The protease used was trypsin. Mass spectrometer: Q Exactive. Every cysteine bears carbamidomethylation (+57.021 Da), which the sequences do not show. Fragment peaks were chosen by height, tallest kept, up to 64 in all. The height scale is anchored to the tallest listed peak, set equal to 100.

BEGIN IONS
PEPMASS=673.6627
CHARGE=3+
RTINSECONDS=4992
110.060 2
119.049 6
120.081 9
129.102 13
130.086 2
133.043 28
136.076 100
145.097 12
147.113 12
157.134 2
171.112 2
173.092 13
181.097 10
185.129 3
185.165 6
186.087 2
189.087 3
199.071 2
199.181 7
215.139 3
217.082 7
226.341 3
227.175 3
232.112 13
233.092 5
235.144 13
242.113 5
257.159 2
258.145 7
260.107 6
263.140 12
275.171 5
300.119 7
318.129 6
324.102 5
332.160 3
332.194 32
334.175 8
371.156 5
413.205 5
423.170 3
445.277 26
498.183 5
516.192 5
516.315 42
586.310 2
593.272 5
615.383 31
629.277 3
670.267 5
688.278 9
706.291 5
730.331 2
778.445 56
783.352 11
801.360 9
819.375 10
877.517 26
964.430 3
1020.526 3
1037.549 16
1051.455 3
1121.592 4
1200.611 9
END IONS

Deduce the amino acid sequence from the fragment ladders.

The neutral mass calculated from the precursor m/z 673.6627 and charge 3+ is 2017.966 Da.

Reading the y ions from the C-terminus, with water plus a proton (19.018) as the start:
y1 147.113: +128.095 = K
y2 275.171: +128.058 = Q
y3 332.194: +57.023 = G
y4 445.277: +113.083 = L/I
y5 516.315: +71.038 = A
y6 615.383: +99.068 = V
y7 778.445: +163.062 = Y
y8 877.517: +99.072 = V
y9 1037.549: +160.032 = C(+57.02)
y10 1200.611: +163.062 = Y
Delta mass, final y ion to intact peptide (MH+): 818.36 = an unread stretch

The b ions, taken from the N-terminus, build up from a proton (1.007):
b2 173.092: +172.085 = perhaps A + T (order unknown)
b 706.291: +533.199 = an unread stretch
b 819.375: +113.084 = L/I

Putting the steps together: [172.085][533.199]LYCVYVALGQK. This is not a full sequence. Any L could be I.

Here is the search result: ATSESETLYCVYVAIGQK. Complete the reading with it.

172.085: AT, 172.085 by calculation
533.199: SESET, 533.197 by calculation
Calculated mass 2017.967 Da; observed 2017.966 Da.

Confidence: 99%
Assigned peaks:
129.10 → y1-H2O
130.09 → y1-NH3
133.04 → immonium C(cam)
136.08 → immonium Y
145.10 → a2
147.11 → y1
157.13 → int. AI-CO
171.11 → int. VA
173.09 → b2
185.13 → int. AI
186.09 → int. GQ
189.09 → int. TS
199.07 → int. SE-H2O
215.14 → int. TL
217.08 → int. SE
232.11 → int. CV-CO
235.14 → int. VY-CO
242.11 → b3-H2O
257.16 → y2-H2O
258.15 → y2-NH3
260.11 → int. CV
263.14 → int. VY
275.17 → y2
300.12 → int. TSE-H2O
318.13 → int. TSE
324.10 → int. YC
332.19 → y3
334.18 → int. YVA
371.16 → b4-H2O
423.17 → int. YCV
445.28 → y4
516.32 → y5
615.38 → y6
688.28 → b7-H2O
706.29 → b7
778.45 → y7
801.36 → b8-H2O
819.38 → b8
877.52 → y8
964.43 → b9-H2O
1020.53 → y9-NH3
1037.55 → y9
1200.61 → y10